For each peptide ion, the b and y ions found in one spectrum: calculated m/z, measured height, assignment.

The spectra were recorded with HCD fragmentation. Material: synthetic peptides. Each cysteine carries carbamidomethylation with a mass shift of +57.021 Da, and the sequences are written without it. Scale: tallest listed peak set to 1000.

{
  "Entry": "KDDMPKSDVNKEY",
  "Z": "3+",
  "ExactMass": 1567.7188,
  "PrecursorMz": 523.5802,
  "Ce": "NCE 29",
  "mz": [182.081, 720.819, 459.205, 490.197, 359.156, 540.272, 694.330, 629.808, 854.389, 244.129, 663.306, 401.692, 439.219, 553.262, 605.792, 311.124, 358.176, 587.249, 652.330, 384.182, 565.761, 767.357, 427.698, 715.344, 508.740, 1130.515, 491.746, 1079.537, 326.669, 982.484, 1016.472],
  "intensity": [1000, 460, 280, 280, 240, 240, 240, 220, 220, 180, 160, 140, 140, 140, 140, 120, 120, 120, 120, 100, 100, 100, 80, 80, 60, 60, 40, 40, 20, 20, 20],
  "ann": ["y1", "y12++", "b8++", "b4", "b3", "y9++", "b12++", "b11++", "y7", "b2", "y11++", "b7++", "y3", "y4", "y10++", "y2", "b6++", "b5", "y5", "y6++", "b10++", "y6", "y7++", "b6", "b9++", "b10", "y8++", "y9", "y5++", "y8", "b9"]
}

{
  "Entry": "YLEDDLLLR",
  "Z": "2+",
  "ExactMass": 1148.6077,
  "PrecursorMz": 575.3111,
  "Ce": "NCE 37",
  "mz": [873.468, 514.371, 629.398, 744.425, 986.552, 175.119, 277.155, 401.287, 288.203],
  "intensity": [1000, 420, 340, 340, 240, 230, 130, 100, 80],
  "ann": ["y7", "y4", "y5", "y6", "y8", "y1", "b2", "y3", "y2"]
}

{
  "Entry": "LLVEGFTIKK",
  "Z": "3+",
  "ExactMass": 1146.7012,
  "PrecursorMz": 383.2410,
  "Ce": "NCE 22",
  "mz": [461.274, 517.816, 693.429, 822.472, 227.175, 411.740, 489.340, 347.218, 147.113, 275.208, 388.292, 636.408, 921.540],
  "intensity": [1000, 350, 320, 220, 200, 110, 50, 40, 30, 30, 20, 20, 10],
  "ann": ["y8++", "y9++", "y6", "y7", "b2", "y7++", "y4", "y6++", "y1", "y2", "y3", "y5", "y8"]
}

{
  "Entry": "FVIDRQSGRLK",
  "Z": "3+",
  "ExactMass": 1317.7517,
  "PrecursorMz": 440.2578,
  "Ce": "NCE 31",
  "mz": [536.815, 586.349, 422.759, 480.273, 247.144, 147.113],
  "intensity": [1000, 290, 90, 80, 50, 20],
  "ann": ["y9++", "y10++", "y7++", "y8++", "b2", "y1"]
}